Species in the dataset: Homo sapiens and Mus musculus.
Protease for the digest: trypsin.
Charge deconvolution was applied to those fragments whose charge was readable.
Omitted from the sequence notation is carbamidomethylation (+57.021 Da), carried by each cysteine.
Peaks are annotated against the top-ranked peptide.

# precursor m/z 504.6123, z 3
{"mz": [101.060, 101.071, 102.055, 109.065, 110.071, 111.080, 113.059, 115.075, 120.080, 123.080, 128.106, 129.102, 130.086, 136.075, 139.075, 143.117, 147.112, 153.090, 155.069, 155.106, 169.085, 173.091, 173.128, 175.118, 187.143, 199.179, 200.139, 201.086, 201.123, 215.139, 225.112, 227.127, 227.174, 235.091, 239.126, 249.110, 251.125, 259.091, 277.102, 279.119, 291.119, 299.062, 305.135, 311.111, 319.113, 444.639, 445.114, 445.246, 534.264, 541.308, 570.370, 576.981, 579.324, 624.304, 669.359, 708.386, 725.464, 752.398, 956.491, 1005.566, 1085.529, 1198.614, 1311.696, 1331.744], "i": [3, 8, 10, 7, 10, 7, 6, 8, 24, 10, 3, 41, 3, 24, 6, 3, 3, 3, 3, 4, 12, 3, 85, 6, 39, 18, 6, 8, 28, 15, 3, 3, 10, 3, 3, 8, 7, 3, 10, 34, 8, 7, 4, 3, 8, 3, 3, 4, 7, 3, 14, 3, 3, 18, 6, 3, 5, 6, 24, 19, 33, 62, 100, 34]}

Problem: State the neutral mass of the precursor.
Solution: 1510.815 Da, calculated as (m/z − 1.00728) × 3.

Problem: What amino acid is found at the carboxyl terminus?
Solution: R (arginine).

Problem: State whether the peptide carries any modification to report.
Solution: Negative.

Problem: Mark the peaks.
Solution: 175.12 [y_1], 624.30 [y_5], 752.40 [y_6], 956.49 [y_8], 1085.53 [y_9], 1198.61 [y_10], 1311.70 [y_11], 201.12 [b_2], 669.36 [b_12(2+)], 534.26 [y_9-H2O(2+)], 173.13 [a_2], 199.18 [internal-II-CO], 227.17 [internal-II], 101.07 [Imm-Q], 102.06 [Imm-E], 120.08 [Imm-F], 136.08 [Imm-Y]

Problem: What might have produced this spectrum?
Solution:
1. SIILEGFKSYAQR (99%)

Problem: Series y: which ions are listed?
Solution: y1, y5, y6, y8, y9, y10 and y11.

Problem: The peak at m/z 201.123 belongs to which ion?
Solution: The ion b_2 accounts for m/z 201.123: the first 2 residues (SI), charge 1+.